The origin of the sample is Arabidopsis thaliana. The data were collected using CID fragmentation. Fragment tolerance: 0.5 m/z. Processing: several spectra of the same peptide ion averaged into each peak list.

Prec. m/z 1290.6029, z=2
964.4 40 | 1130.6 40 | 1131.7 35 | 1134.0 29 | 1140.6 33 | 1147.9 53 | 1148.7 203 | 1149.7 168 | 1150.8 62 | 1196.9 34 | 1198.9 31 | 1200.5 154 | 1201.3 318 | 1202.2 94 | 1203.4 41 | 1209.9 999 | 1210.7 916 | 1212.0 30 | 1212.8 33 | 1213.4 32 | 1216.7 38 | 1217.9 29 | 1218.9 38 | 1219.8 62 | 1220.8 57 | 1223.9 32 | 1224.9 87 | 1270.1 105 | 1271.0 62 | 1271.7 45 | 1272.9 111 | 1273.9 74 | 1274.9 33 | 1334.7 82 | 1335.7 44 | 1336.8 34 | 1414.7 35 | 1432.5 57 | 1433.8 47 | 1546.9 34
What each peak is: 964.4 is y9+; 1148.7 is y11+; 1432.5 is b11+; 1334.7 is b11-H3PO4+; 1149.7 is y11+ iso1; 1335.7 is b11-H3PO4+ iso1
Sequences that fit:
- [+42.0106]-M[+15.9949]ISRS[+79.9663]YTNLLDLASGNFPVMGR (confidence 20%)
- [+42.0106]-M[+15.9949]IS[+79.9663]RSYTNLLDLASGNFPVMGR (confidence 20%)
- [+42.0106]-M[+15.9949]ISRSYT[+79.9663]NLLDLASGNFPVMGR (confidence 15%)
- another sequence or form (confidence 45%)
These differ only in where the modification sits.